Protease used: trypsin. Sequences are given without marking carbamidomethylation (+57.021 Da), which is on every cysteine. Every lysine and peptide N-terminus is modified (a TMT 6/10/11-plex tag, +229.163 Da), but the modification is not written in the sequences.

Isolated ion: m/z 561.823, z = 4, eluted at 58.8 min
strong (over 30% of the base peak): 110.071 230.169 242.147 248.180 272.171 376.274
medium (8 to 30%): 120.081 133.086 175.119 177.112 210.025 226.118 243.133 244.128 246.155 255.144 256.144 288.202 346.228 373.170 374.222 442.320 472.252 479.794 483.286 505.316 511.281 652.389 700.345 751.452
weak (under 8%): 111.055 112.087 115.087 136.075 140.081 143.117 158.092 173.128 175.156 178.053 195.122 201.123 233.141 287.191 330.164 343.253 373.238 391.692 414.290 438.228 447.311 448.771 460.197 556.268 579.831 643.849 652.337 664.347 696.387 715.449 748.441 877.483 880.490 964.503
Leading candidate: VLPRDEFAESRPLEK
Confidence in the match: very likely, 90%
Modifications: only the fixed ones; Elemental formula: C95[13C]8H168N24[15N]2O29; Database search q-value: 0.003; Measured neutral mass: 2243.263 Da; Order taken from the database: V1-L2, P3-F7, A8-E9, S10-R11, P12-L13
Matched peaks: {"y1": 376.27, "y2": 505.32, "y4": 715.45, "y6²⁺": 479.79, "y8²⁺": 579.83, "b2": 442.32, "b9²⁺": 643.85, "imm. R-NH3": 112.09, "imm. F": 120.08, "tag ion": 230.17}